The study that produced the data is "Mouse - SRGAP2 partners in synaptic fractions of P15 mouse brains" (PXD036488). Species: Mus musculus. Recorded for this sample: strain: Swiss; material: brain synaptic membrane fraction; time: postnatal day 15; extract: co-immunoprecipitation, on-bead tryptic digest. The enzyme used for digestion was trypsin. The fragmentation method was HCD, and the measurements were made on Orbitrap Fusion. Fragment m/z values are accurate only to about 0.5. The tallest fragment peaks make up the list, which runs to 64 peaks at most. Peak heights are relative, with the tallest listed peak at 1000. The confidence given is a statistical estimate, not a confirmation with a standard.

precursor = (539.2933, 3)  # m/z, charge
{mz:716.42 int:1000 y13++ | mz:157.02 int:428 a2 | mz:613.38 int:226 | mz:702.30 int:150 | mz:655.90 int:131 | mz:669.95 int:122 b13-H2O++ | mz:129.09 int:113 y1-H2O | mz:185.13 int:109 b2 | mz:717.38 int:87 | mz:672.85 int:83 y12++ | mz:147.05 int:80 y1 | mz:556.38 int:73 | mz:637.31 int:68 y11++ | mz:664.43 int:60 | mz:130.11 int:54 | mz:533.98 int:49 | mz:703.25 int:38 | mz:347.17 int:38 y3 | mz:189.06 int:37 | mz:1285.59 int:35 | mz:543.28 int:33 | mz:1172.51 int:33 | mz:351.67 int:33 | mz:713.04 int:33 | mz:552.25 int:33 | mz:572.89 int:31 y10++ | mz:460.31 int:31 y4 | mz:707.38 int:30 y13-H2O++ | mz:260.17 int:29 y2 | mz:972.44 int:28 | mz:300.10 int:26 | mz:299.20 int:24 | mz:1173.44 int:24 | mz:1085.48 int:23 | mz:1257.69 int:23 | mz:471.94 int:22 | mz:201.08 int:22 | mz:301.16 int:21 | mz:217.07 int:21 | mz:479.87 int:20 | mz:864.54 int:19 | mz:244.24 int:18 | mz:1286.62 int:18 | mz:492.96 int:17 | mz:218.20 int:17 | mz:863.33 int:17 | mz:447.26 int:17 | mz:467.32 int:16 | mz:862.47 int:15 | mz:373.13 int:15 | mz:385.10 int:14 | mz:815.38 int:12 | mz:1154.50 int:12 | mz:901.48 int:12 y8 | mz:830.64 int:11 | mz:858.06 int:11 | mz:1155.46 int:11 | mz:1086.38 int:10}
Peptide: AISAENERVGELSLK 99%
Chemical formula: C68H118N20O25
Calculated monoisotopic mass: 1614.8577 Da
Precursor error: +0.2 ppm
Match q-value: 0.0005
Protein match: Cytoplasmic dynein 2 intermediate chain 1 (Dync2i1, Q8C761)
Location: 365-379
Precursor neutral mass: 1614.858 Da
Order not shown by the fragments: A1-I2, N6-E7, R8-E11